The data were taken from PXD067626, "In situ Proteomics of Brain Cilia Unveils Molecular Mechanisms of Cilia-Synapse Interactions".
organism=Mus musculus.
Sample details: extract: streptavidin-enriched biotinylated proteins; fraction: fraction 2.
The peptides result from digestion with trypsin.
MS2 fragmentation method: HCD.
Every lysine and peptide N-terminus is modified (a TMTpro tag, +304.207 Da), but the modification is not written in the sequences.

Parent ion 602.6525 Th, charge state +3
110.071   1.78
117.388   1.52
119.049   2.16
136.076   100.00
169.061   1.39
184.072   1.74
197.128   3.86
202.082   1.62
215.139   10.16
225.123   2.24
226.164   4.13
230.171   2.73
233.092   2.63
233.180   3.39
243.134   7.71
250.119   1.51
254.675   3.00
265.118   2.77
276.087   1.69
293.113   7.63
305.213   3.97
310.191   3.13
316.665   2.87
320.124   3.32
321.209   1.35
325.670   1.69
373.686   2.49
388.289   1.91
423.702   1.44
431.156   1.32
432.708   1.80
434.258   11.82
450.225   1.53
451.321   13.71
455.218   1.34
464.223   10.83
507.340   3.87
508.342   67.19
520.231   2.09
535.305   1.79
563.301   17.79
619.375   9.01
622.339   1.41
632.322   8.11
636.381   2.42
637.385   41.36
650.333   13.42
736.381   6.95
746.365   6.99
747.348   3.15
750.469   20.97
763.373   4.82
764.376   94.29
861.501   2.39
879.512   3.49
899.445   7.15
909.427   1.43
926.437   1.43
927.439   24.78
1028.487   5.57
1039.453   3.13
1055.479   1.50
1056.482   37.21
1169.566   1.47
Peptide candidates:
#1 EESNYELEGK - 0.99
Formula: C66[13C]14H126N14[15N]4O28
Precursor error: +0.9 ppm
Explained intensity: 88%
Backbone bonds with an ion: 9 of 9
Termini: one end was not made by the enzyme
Order taken from the database: none
Assigned peaks: 136.076 imm. Y, 764.376 b4, 508.342 y2, 637.385 y3, 1056.482 b6, 927.439 b5, 750.469 y4, 563.301 b2, 451.321 y1, 650.333 b3, 434.258 b1, 215.139 internal EL-CO, 619.375 y3-H2O, 632.322 b3-H2O, 243.134 internal EL, 293.113 internal YE, 899.445 a5, 746.365 b4-H2O, 736.381 a4, 1028.487 a6, 226.164 y1 2+, 305.213 intact tag, 879.512 y5, 747.348 b4-NH3, 310.191 y3-H2O 2+, 1039.453 b6-NH3, 254.675 y2 2+, 265.118 internal YE-CO, 861.501 y5-H2O, 225.123 internal EL-H2O, 535.305 a2, 184.072 internal SN-H2O, 202.082 internal SN, 1169.566 b7, 909.427 b5-H2O